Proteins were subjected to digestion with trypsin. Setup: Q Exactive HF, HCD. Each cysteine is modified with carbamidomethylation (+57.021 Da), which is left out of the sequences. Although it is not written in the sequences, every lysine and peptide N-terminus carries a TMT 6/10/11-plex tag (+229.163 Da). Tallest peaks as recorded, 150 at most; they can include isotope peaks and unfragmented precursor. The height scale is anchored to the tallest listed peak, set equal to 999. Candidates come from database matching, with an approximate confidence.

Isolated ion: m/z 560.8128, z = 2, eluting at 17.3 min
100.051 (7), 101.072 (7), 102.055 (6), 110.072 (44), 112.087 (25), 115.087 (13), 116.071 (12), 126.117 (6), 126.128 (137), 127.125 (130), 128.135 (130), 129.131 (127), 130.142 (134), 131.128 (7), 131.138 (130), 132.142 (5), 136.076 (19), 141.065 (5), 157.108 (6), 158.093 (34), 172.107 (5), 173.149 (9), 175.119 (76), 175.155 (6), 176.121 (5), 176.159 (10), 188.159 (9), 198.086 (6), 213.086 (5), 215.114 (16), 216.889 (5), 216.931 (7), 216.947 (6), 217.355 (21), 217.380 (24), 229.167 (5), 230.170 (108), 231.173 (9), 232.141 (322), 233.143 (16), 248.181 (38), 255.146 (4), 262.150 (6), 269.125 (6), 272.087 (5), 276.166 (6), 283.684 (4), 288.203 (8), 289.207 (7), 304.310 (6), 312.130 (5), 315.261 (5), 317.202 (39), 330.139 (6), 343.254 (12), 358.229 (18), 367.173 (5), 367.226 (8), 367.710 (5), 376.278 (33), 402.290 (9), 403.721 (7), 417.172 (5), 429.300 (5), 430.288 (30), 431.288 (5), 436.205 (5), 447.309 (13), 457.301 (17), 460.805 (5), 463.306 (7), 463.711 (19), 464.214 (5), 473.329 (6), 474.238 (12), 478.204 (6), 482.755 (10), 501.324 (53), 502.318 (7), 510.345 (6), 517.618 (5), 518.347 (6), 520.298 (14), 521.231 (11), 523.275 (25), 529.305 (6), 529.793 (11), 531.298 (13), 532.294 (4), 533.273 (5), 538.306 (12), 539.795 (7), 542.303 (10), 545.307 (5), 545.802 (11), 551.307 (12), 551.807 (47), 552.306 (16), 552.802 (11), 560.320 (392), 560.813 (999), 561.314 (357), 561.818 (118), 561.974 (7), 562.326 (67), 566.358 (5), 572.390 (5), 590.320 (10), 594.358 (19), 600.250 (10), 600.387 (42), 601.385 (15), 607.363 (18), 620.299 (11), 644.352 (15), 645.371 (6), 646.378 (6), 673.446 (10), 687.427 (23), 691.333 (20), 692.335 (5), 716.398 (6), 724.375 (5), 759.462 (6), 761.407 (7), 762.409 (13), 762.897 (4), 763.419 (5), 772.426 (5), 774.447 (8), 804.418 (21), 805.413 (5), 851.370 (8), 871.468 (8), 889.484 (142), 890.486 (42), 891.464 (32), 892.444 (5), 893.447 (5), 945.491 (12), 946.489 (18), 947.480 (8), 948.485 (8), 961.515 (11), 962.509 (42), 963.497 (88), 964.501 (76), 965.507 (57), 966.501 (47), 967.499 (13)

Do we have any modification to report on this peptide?
No modifications to list.

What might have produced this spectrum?
SIAVSSDGR (prob. 99%)

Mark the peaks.
y1+ (175.12), y2+ (232.14), y5+ (521.23), y6+ (620.30), y7+ (691.33), y8+ (804.42), b1+ (317.20), b2+ (430.29), b3+ (501.32), b4+ (600.39), b5+ (687.43), b6+ (774.45), b7+ (889.48), b8+ (946.49), y1-H2O+ (157.11), y1-NH3+ (158.09), y2-NH3+ (215.11), y3-NH3+ (330.14), y4-NH3+ (417.17), b7-H2O+ (871.47), a2+ (402.29), a3+ (473.33), prec-H2O++ (551.81), prec++ (560.81), immonium R-NH3 (112.09), tag ion (230.17), tag reporter (126.12), tag reporter (126.13), tag reporter (127.13), tag reporter (128.14), tag reporter (129.13), tag reporter (130.14), tag reporter (131.14), tag reporter isotope (132.14), y1+ isotope (176.12), tag ion isotope (231.17), y2+ isotope (233.14), b2+ isotope (431.29), prec-H2O++ isotope (552.31), prec-H2O++ 2nd isotope (552.80), prec++ isotope (561.31), prec++ 2nd isotope (561.82), b4+ isotope (601.39), y7+ isotope (692.34), b7+ isotope (890.49)

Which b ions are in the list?
b1, b2, b3, b4, b5, b6, b7 and b8.

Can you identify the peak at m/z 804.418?
m/z 804.418 is labelled y8+, which refers to the last 8 residues (IAVSSDGR), charge 1+.